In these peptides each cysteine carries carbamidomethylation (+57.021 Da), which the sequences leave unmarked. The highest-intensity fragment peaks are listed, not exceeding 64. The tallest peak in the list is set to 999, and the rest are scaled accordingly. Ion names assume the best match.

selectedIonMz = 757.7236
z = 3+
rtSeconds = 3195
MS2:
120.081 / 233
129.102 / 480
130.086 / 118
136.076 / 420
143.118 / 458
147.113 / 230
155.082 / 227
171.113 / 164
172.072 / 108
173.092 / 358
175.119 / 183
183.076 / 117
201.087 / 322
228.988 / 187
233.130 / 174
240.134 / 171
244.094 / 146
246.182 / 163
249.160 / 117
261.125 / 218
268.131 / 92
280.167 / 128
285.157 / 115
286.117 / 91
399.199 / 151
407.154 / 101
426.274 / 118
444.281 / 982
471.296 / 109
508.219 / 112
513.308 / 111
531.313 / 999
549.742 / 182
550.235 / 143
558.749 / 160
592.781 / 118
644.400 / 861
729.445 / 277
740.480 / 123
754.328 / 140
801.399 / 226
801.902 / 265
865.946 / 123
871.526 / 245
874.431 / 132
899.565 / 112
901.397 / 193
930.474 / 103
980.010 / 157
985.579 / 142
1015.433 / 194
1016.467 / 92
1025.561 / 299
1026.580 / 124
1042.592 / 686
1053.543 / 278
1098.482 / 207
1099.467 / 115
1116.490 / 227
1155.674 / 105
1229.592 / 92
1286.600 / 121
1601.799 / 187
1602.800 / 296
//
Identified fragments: 531.313 y5 | 444.281 y4 | 644.400 y6 | 1042.592 y10 | 129.102 y1-H2O | 143.118 a2 | 1025.561 y10-NH3 | 871.526 y8 | 120.081 Imm-F | 147.113 y1 | 1116.490 b10 | 1098.482 b10-H2O | 1015.433 b9 | 901.397 b8 | 549.742 b10-H2O++ | 171.113 b2 | 246.182 y2 | 558.749 b10++ | 399.199 internal-LGNN | 550.235 b10-NH3++ | 985.579 y9 | 754.328 b7 | 1286.600 b12 | 130.086 y1-NH3 | 426.274 y4-H2O | 1099.467 b10-NH3 | 285.157 b3 | 508.219 b9++ | 513.308 y5-H2O | 172.072 internal-GN | 1155.674 y11 | 268.131 b3-NH3 | 1229.592 b11 | 286.117 internal-GNN
Proposed sequence: GLNM(ox)GHQFNTLGNNLISPTVK 99%
Matched intensity: 61%
Order not shown by the fragments: G1-L2, M4-Q7, N14-L15, P18-T19

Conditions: Recorded for this sample: organism: Metallosphaera javensis; material: whole cells; treatment: none (host monoculture). Protease used: trypsin. Peptides were fragmented with HCD and the spectra were recorded on Orbitrap Exploris 480.